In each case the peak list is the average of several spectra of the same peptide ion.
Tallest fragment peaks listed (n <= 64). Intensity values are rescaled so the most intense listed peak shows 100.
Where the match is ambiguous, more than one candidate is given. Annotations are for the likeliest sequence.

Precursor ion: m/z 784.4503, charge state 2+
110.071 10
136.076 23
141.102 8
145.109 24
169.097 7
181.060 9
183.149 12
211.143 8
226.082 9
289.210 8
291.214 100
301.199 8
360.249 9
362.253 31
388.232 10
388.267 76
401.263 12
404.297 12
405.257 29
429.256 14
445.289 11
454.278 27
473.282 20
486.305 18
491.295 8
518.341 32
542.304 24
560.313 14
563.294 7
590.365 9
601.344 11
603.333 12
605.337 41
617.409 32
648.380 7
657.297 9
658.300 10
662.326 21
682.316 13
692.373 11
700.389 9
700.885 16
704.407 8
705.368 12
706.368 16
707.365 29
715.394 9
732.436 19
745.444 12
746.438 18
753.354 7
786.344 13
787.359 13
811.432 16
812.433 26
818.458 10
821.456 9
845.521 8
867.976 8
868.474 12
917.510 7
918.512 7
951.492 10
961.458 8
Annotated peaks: imm(Y) at 136.076; tag ion at 145.109; y1 at 291.214; y2-NH3 at 388.232; y2 at 405.257; a3 at 445.289; b3 at 473.282; y3 at 518.341; b4-H2O at 542.304; b4 at 560.313; y4 at 617.409; b5-H2O at 705.368; y5 at 732.436; b6-H2O at 818.458; y6 at 845.521; b7 at 951.492
Peptide candidates:
  [iTRAQ4plex]-NTLSYLDVLNK[iTRAQ4plex] (99%)
PTMs: an iTRAQ 4-plex tag on the N-terminus and an iTRAQ 4-plex tag on K11
Chemical formula: C65[13C]6H118N16[15N]2O21
Monoisotopic mass: 1566.8861 Da
Matched intensity: 36%
Cleavages seen: 8 of 10
Source protein: RNA-splicing ligase RtcB homolog (RTCB, Q8IIU6)
Location: 442-452
Order not fixed by the main ion series: N1-L3

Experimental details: Sample organism: Plasmodium falciparum. Fragmentation: HCD.